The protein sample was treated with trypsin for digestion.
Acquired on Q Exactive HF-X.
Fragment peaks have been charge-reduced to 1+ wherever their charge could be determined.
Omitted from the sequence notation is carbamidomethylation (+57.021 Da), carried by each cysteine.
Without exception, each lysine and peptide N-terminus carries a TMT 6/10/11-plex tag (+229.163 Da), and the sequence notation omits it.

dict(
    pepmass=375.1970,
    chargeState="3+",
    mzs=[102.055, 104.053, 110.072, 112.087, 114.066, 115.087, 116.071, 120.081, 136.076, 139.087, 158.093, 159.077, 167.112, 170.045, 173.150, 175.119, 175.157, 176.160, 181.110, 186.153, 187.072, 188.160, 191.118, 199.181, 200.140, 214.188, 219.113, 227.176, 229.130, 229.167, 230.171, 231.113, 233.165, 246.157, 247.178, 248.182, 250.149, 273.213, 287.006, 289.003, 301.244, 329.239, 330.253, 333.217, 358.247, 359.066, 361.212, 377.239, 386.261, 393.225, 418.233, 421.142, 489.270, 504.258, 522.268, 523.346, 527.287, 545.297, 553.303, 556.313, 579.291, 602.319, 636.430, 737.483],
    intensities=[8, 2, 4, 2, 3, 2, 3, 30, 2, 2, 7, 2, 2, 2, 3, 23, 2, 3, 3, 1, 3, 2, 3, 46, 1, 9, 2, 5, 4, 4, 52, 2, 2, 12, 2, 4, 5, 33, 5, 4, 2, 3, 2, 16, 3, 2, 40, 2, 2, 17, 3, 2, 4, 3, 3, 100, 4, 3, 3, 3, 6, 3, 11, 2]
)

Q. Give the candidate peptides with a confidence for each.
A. MPSGEFAR - 0.99

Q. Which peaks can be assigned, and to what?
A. immonium E at 102.055 | immonium M at 104.053 | immonium R-NH3 at 112.087 | immonium F at 120.081 | y1-NH3 at 158.093 | y1 at 175.119 | y2-NH3 at 229.130 | whole tag at 230.171 | y2 at 246.157 | a1 at 333.217 | b1 at 361.212 | y3 at 393.225 | y4-H2O at 504.258 | y4 at 522.268 | b3-H2O at 527.287 | b3 at 545.297 | y5 at 579.291 | b4 at 602.319